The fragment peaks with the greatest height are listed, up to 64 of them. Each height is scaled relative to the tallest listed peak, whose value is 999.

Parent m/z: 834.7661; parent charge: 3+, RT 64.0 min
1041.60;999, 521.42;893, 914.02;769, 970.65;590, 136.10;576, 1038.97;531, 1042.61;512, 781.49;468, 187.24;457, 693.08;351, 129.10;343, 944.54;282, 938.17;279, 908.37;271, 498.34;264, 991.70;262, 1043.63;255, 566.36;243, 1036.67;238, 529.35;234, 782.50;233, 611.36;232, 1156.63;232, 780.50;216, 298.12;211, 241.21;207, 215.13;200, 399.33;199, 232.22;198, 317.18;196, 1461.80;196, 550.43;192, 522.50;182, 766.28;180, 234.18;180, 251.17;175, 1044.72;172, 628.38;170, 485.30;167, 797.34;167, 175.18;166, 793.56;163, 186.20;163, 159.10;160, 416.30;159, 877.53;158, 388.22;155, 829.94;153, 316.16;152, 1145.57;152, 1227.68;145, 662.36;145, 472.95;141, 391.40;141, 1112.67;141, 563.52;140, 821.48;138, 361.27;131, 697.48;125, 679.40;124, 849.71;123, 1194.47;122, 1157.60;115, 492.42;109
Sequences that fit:
1) AGGMVLVKGEGLYADPYGLLHEGR 99%
Modifications: none
Molecular formula: C112H176N30O33S
Precursor mass error: +1.1 ppm
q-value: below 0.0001
Protein match: SRC kinase signaling inhibitor 1 (Srcin1, Q9QWI6)
Residues: 452-475
Protein's organism: Mus musculus
Measured neutral mass: 2501.276 Da
Order not shown by the fragments: A1-G2, K8-L12, G18-L19
Marked peaks:
1041.60;999 (y9+), 521.42;893 (y9++ or y14+++), 914.02;769 (unknown), 970.65;590 (unknown), 136.10;576 (Y immonium), 1038.97;531 (unknown), 1042.61;512 (y9+ M+1), 781.49;468 (y7+), 187.24;457 (unknown), 693.08;351 (unknown), 129.10;343 (b2+), 944.54;282 (y8+), 938.17;279 (unknown), 908.37;271 (unknown), 498.34;264 (y4+), 991.70;262 (unknown), 1043.63;255 (unknown), 566.36;243 (unknown), 1036.67;238 (unknown), 529.35;234 (b6+), 782.50;233 (y7+ M+1), 611.36;232 (y5+), 1156.63;232 (y10+), 780.50;216 (unknown), 298.12;211 (unknown), 241.21;207 (unknown), 215.13;200 (y2-NH3+), 399.33;199 (unknown), 232.22;198 (y2+), 317.18;196 (b4+), 1461.80;196 (b15+), 550.43;192 (unknown), 522.50;182 (unknown), 766.28;180 (unknown), 234.18;180 (unknown), 251.17;175 (unknown), 1044.72;172 (unknown), 628.38;170 (b7+), 485.30;167 (unknown), 797.34;167 (unknown), 175.18;166 (y1+), 793.56;163 (unknown), 186.20;163 (b3+), 159.10;160 (unknown), 416.30;159 (b5+), 877.53;158 (unknown), 388.22;155 (a5+), 829.94;153 (unknown), 316.16;152 (unknown), 1145.57;152 (unknown), 1227.68;145 (y11+), 662.36;145 (unknown), 472.95;141 (y8++), 391.40;141 (y7++), 1112.67;141 (b12+), 563.52;140 (unknown), 821.48;138 (unknown), 361.27;131 (y3+), 697.48;125 (unknown), 679.40;124 (unknown), 849.71;123 (unknown), 1194.47;122 (unknown), 1157.60;115 (y10+ M+1), 492.42;109 (unknown)

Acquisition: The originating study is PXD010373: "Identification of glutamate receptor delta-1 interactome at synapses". The material is from Mus musculus. Recorded for this sample: strain: Swiss; material: brain synaptic membrane fraction; time: postnatal day 15; extract: immunoprecipitation, on-bead tryptic digest. Enzyme used for proteolysis: trypsin. Tandem mass spectra were obtained on Orbitrap Fusion Lumos by means of HCD fragmentation. Fragments were measured at unit resolution, so match them within 0.5 m/z.